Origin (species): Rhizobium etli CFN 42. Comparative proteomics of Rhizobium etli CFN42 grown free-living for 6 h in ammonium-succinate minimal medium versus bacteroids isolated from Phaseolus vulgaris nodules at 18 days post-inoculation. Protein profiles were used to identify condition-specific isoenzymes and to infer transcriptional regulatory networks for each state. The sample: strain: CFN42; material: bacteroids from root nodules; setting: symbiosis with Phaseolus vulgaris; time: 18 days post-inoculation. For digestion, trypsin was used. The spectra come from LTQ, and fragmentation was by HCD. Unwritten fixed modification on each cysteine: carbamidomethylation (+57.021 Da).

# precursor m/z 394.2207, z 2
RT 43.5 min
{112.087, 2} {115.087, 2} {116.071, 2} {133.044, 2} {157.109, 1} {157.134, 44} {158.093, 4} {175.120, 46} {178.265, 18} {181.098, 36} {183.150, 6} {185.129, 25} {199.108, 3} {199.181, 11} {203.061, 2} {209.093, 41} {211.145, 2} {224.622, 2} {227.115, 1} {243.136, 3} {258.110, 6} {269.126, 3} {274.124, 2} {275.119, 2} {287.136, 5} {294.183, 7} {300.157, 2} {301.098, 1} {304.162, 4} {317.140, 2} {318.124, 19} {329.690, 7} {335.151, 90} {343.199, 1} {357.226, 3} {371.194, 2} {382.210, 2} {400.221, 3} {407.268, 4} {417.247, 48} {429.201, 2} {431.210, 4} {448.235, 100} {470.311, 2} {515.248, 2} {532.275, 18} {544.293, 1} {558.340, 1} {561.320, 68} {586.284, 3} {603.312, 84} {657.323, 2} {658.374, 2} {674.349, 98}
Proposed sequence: IAADLER
Est. probability: 99%
Mods: none
Elemental formula: C33H58N10O12
Explained intensity: 48%
Cleavages seen: 6 of 6
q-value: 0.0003
From protein: Phosphate-specific transport system accessory protein PhoU (phoU, Q2KCV4)
Species: Rhizobium etli
Residues whose order the peaks leave open: none
Labelled peaks:
mz,ion
112.087,imm(R-NH3)
157.109,y1-H2O
157.134,a2
158.093,y1-NH3
175.120,y1
185.129,b2
243.136,internal LE
258.110,internal AAD
287.136,y2-NH3
300.157,internal ADL
304.162,y2
343.199,a4
371.194,b4
400.221,y3-NH3
417.247,y3
429.201,internal ADLE
515.248,y4-NH3
532.275,y4
586.284,y5-NH3
603.312,y5
657.323,y6-NH3
674.349,y6